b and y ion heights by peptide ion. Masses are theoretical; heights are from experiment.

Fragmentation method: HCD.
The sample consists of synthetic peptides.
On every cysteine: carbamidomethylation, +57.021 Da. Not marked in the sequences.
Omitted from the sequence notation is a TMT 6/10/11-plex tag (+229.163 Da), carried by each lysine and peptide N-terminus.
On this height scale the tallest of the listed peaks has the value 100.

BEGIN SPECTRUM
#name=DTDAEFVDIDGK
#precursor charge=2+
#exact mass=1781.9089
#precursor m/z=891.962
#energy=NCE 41
#mz I(rel) assignment
345.197 40 b1
376.276 14 y1
433.297 92 y2
446.245 11 b2
548.324 18 y3
561.272 100 b3
632.309 29 b4
661.408 21 y4
761.352 60 b5
776.435 12 y5
875.504 6 y6
908.420 24 b6
1007.488 7 b7
1022.572 5 y7
1122.515 23 b8
1151.615 1 y8
1222.652 2 y9
1235.599 1 b9
1350.626 4 b10
END SPECTRUM

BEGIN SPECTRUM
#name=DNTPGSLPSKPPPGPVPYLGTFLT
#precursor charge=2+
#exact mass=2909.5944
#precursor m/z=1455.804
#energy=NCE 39
#mz I(rel) assignment
233.150 2 y2
345.197 47 b1
459.240 55 b2
560.288 100 b3
657.341 2 b4
801.394 79 b6
825.467 8 b12^2
902.504 36 b14^2
911.487 22 y8
914.478 93 b7
951.030 7 b15^2
1000.565 29 b16^2
1011.531 11 b8
1098.563 22 b9
1130.623 6 b18^2
1164.630 4 y11
1261.683 13 y12
1358.735 25 y13
1455.788 71 y14
1552.874 5 b11
END SPECTRUM

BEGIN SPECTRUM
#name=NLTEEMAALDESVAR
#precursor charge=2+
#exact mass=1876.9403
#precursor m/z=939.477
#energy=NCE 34
#mz I(rel) assignment
175.119 44 y1
246.156 8 y2
344.213 74 b1
345.224 10 y3
432.257 35 y4
457.297 34 b2
558.345 23 b3
561.299 100 y5
676.326 10 y6
687.387 26 b4
789.410 8 y7
816.430 52 b5
860.447 13 y8
931.484 39 y9
947.471 29 b6
1018.508 32 b7
1062.525 23 y10
1089.545 32 b8
1191.567 18 y11
1202.629 8 b9
1317.656 18 b10
1320.610 14 y12
1421.658 26 y13
1446.698 5 b11
1533.730 4 b12
1534.742 16 y14
1703.836 10 b14
END SPECTRUM

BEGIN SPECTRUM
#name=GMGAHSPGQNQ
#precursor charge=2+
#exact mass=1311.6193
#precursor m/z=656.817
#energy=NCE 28
#mz I(rel) assignment
147.076 3 y1
261.119 11 y2
385.694 3 b6^2
389.178 3 y3
418.232 3 b2
434.221 3 b7^2
446.199 2 y4
462.732 6 b8^2
526.761 35 b9^2
543.252 97 y5
546.291 12 b4
583.782 57 b10^2
630.284 29 y6
683.350 52 b5
767.343 3 y7
770.382 100 b6
895.402 2 y9
924.456 6 b8
1052.515 10 b9
END SPECTRUM

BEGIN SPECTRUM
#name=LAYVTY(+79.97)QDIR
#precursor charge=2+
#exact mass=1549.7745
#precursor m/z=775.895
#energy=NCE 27
#mz I(rel) assignment
175.119 11 y1
288.203 100 y2
343.254 14 b1
403.230 2 y3
414.291 12 b2
577.355 8 b3
676.423 8 b4
777.471 3 b5
875.366 4 y6
974.434 4 y7
1020.500 1 b6
1137.498 4 y8
1148.559 1 b7
1208.535 6 y9
1263.586 32 b8
1376.670 3 b9
END SPECTRUM

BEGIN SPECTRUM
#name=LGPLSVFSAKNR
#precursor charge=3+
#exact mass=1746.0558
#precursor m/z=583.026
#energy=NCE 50
#mz I(rel) assignment
175.119 31 y1
289.162 6 y2
343.254 41 b1
359.232 1 y4^2
400.276 100 b2
402.748 1 y5^2
476.282 3 y6^2
497.328 6 b3
569.333 2 y8^2
610.413 28 b4
625.875 1 y9^2
646.420 2 y3
674.401 1 y10^2
697.445 31 b5
702.912 2 y11^2
717.457 4 y4
796.513 6 b6
804.489 9 y5
943.581 3 b7
951.557 11 y6
1030.613 1 b8
1050.626 5 y7
1137.658 11 y8
1250.742 6 y9
1347.795 2 y10
1404.816 2 y11
END SPECTRUM

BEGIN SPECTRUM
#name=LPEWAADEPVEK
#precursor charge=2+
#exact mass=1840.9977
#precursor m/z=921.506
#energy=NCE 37
#mz I(rel) assignment
343.254 100 b1
376.276 44 y1
440.307 4 b2
505.318 29 y2
569.350 27 b3
604.387 5 y3
701.440 84 y4
750.383 2 y11^2
755.429 13 b4
826.466 12 b5
830.482 30 y5
897.503 5 b6
945.509 15 y6
1012.530 18 b7
1016.546 17 y7
1087.583 13 y8
1141.573 9 b8
1273.663 7 y9
1337.694 1 b10
1402.705 2 y10
1466.736 1 b11
1499.758 17 y11
END SPECTRUM

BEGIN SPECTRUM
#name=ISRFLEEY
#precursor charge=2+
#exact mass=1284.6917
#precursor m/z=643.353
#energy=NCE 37
#mz I(rel) assignment
182.081 57 y1
311.124 6 y2
343.254 35 b1
367.232 18 b4^2
423.774 18 b5^2
430.286 14 b2
440.166 2 y3
488.295 100 b6^2
552.816 92 b7^2
586.387 20 b3
733.456 4 b4
846.540 6 b5
856.420 6 y6
943.452 43 y7
975.582 14 b6
1104.625 6 b7
END SPECTRUM

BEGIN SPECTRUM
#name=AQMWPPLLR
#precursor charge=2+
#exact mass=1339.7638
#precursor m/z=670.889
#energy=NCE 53
#mz I(rel) assignment
175.119 46 y1
288.203 6 y2
301.207 50 b1
429.266 100 b2
498.340 5 y4
560.306 45 b3
595.393 9 y5
746.386 7 b4
END SPECTRUM

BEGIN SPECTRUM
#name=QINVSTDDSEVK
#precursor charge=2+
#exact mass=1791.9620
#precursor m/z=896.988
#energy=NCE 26
#mz I(rel) assignment
358.229 61 b1
376.276 63 y1
471.313 51 b2
475.344 38 y2
585.356 36 b3
604.387 6 y3
684.424 68 b4
691.419 100 y4
771.456 19 b5
806.446 53 y5
872.504 9 b6
921.473 11 y6
987.531 50 b7
1022.520 19 y7
1102.558 75 b8
1109.552 63 y8
1189.590 5 b9
1208.621 17 y9
1318.632 25 b10
1322.664 40 y10
1417.701 28 b11
1435.748 34 y11
END SPECTRUM

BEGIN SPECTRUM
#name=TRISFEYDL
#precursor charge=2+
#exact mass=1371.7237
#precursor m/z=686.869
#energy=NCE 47
#mz I(rel) assignment
132.102 90 y1
247.129 58 y2
331.218 68 b1
344.221 71 b4^2
417.755 32 b5^2
482.277 100 b6^2
487.319 48 b2
563.808 6 b7^2
600.403 6 b3
621.322 13 b8^2
687.435 35 b4
834.503 29 b5
963.546 48 b6
END SPECTRUM